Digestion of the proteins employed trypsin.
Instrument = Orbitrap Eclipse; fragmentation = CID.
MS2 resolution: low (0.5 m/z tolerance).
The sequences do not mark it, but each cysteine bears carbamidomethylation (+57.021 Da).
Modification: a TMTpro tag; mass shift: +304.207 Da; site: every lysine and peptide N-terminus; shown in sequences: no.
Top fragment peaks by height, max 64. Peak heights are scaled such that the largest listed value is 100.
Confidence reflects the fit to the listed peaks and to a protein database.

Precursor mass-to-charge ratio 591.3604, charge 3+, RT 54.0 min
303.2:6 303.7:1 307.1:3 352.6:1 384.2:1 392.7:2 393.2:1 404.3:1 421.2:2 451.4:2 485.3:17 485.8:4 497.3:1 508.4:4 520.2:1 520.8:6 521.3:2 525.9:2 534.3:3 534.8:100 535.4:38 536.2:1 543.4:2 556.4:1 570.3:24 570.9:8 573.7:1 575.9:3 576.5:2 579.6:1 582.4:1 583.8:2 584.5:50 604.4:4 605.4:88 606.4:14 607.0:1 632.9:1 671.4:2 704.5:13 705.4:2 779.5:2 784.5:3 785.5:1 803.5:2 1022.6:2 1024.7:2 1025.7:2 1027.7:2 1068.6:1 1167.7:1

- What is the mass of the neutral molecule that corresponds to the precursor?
  Multiplying (m/z − 1.00728) by 3 gives a neutral mass of 1771.059 Da.

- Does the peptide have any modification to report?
  No.

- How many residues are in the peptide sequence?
  The peptide is 11 residues long.

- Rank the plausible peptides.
  THQIGQVVPGK 99%

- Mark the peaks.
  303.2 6 y3++
303.7 1 ?
307.1 3 ?
352.6 1 ?
384.2 1 ?
392.7 2 b4++
393.2 1 ?
404.3 1 ?
421.2 2 ?
451.4 2 y1
485.3 17 b6++
485.8 4 ?
497.3 1 ?
508.4 4 y2
520.2 1 ?
520.8 6 ?
521.3 2 ?
525.9 2 ?
534.3 3 ?
534.8 100 b7++
535.4 38 ?
536.2 1 ?
543.4 2 ?
556.4 1 ?
570.3 24 ?
570.9 8 ?
573.7 1 ?
575.9 3 ?
576.5 2 ?
579.6 1 ?
582.4 1 ?
583.8 2 ?
584.5 50 b8++
604.4 4 ?
605.4 88 y3
606.4 14 y3 13C
607.0 1 ?
632.9 1 ?
671.4 2 b3
704.5 13 y4
705.4 2 y4 13C
779.5 2 ?
784.5 3 b4
785.5 1 b4 13C
803.5 2 ?
1022.6 2 ?
1024.7 2 ?
1025.7 2 ?
1027.7 2 ?
1068.6 1 ?
1167.7 1 b8

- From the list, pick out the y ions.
  y1, y2, y3 and y4.